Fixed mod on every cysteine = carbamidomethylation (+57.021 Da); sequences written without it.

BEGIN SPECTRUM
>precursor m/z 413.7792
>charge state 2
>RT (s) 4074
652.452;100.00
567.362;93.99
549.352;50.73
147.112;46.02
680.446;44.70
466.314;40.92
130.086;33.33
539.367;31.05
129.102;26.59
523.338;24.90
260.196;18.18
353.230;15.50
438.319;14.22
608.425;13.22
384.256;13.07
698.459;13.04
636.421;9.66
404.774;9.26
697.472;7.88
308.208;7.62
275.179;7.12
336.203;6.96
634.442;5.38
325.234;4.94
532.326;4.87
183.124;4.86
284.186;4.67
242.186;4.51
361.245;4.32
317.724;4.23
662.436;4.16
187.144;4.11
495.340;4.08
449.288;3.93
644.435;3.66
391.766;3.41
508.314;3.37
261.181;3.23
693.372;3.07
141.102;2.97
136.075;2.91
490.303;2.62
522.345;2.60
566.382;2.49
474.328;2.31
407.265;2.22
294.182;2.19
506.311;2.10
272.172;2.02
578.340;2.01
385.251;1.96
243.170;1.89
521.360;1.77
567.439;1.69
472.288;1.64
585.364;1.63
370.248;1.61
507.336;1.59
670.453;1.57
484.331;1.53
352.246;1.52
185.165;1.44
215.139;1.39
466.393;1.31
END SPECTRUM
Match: VPRLTIK (prob. 90%)
Modified residues: none; Theoretical neutral mass: 825.5436 Da; Error: +0.3 ppm; Explained intensity: 77%; Bond coverage: 4 of 6; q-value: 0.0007; Protein: Prion-like-(Q/N-rich)-domain-bearing protein (pqn-15, P91094); Position in protein: 1855-1861; Species: Caenorhabditis elegans; Neutral mass: 825.544 Da; Residues whose order the peaks leave open: V1-R3
Identified fragments: y1 (147.11), y2 (260.20), y3 (361.25), y4 (474.33), b3 (353.23), b4 (466.31), b5 (567.36), b5²⁺ (284.19), b6 (680.45), y1-H2O (129.10), y1-NH3 (130.09), y2-H2O (242.19), y2-NH3 (243.17), b3-NH3 (336.20), b4-NH3 (449.29), b5-H2O (549.35), b5-H2O²⁺ (275.18), b6-H2O (662.44), a3 (325.23), a4 (438.32), a5 (539.37), a6 (652.45), prec-H2O²⁺ (404.77), int. LT-CO (187.14), int. LT (215.14)

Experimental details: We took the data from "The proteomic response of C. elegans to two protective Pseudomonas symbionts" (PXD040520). In terms of species, the sample is from Caenorhabditis elegans. Sample details: material: whole body; genotype: wild type; treatment: Escherichia coli OP50 (control); time: 12 h post L4 (young adult); medium: peptone-free medium plates. Peptides were produced with trypsin as the protease. Spectra were recorded on Orbitrap Fusion Lumos using HCD fragmentation.